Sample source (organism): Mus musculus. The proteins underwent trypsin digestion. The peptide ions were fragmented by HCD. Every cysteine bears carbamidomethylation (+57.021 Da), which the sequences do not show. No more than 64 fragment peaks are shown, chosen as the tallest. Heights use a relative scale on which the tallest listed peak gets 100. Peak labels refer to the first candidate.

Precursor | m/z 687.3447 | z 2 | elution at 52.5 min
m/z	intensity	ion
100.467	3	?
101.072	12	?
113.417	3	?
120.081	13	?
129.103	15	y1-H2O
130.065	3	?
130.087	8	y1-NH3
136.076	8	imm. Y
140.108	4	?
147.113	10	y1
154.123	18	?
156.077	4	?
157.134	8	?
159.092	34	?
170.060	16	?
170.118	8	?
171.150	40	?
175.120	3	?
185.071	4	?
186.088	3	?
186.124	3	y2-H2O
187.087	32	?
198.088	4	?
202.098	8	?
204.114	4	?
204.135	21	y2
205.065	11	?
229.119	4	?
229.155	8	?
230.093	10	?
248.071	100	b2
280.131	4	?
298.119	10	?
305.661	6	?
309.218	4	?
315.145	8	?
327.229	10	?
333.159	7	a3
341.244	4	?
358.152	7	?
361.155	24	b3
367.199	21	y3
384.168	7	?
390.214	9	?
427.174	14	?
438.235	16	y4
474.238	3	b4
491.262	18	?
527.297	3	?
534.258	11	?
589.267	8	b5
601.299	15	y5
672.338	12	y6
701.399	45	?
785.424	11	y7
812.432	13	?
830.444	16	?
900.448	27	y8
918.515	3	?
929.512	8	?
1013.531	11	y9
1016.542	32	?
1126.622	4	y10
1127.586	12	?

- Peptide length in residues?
  The peptide is 12 residues long.

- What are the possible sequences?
  [+43.0058]-GM[+15.9949]LLDLAYAYGK
Est. probability: 90%

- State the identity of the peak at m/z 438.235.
  The peak at m/z 438.235 is assigned to y4, which represents the last 4 residues (AYGK), charge 1+.

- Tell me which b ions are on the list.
  b2, b3, b4 and b5.

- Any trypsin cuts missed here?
  No missed sites.